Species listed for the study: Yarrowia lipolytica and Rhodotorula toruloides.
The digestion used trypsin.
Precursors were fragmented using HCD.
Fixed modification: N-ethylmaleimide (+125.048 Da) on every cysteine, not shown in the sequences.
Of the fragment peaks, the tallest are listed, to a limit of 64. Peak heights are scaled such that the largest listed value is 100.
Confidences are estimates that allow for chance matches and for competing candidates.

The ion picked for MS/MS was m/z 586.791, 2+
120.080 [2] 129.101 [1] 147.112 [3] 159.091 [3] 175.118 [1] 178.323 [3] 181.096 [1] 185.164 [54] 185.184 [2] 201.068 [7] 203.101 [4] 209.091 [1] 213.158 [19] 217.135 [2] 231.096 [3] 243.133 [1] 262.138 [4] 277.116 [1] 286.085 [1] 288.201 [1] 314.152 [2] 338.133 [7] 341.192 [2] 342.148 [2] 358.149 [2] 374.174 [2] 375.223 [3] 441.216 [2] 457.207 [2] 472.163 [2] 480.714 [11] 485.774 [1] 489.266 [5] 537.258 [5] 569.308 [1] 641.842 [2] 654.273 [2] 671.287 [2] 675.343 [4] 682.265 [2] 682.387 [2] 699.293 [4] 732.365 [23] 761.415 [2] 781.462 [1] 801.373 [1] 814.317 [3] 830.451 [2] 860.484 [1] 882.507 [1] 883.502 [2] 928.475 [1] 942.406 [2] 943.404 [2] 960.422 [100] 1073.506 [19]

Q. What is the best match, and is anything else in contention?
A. VLCGWNLDK
Reliability: 99%
Could also be: none in contention

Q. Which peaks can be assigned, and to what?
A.
mz,ion
129.10,y1-H2O+
147.11,y1+
159.09,imm. W
185.16,a2+
213.16,b2+
262.14,y2+
286.09,int(CG)
314.15,int(LC-CO)
342.15,int(LC)
358.15,int(GWN)
375.22,y3+
441.22,b3+
472.16,int(CGW)
480.71,y7++
489.27,y4+
537.26,y8++
675.34,y5+
732.37,y6+
942.41,y7-H2O+
943.40,y7-NH3+
960.42,y7+
1073.51,y8+